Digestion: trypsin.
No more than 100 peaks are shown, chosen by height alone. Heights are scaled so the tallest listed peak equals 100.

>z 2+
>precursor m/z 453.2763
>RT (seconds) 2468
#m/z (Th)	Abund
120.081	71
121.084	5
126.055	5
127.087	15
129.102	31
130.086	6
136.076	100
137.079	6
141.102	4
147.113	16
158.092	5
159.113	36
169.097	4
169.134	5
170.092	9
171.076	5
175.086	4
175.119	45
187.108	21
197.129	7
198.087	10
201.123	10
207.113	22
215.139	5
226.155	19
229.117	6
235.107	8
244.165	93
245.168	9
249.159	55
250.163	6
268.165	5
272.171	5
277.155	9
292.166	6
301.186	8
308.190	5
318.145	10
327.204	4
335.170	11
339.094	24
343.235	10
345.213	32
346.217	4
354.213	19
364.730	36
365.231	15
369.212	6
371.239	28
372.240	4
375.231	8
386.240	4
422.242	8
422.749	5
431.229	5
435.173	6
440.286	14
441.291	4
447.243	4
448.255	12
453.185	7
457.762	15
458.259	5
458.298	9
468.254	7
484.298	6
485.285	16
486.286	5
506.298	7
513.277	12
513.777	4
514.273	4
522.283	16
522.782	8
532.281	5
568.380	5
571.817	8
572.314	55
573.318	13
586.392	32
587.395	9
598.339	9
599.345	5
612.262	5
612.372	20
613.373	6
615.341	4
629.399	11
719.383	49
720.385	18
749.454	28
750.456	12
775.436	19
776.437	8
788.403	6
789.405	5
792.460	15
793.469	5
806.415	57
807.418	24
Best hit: IYK(carb)LTPK
Match probability: 90%
Modified residues: carbamylation on K3 | Theoretical neutral mass: 904.5382 Da | Bonds covered: 6 of 6 | From protein: Coronin (PTSG_01270, F2TZV2) | Protein's organism: Salpingoeca rosetta | Measured neutral mass: 904.538 Da
Explained peaks: 147.11: y1+; 244.17: y2+; 345.21: y3+; 458.30: y4+; 629.40: y5+; 792.46: y6+; 277.16: b2+; 448.26: b3+; 129.10: y1-H2O+; 130.09: y1-NH3+; 226.16: y2-H2O+; 327.20: y3-H2O+; 440.29: y4-H2O+; 612.37: y5-NH3+; 775.44: y6-NH3+; 431.23: b3-NH3+; 272.17: b4-H2O++; 249.16: a2+; 386.24: int K(carb)LT; 136.08: imm. Y; 137.08: imm. Y 13C; 245.17: y2+ 13C; 250.16: a2+ 13C; 346.22: y3+ 13C; 441.29: y4-H2O+ 13C; 613.37: y5-NH3+ 13C; 776.44: y6-NH3+ 13C; 793.47: y6+ 13C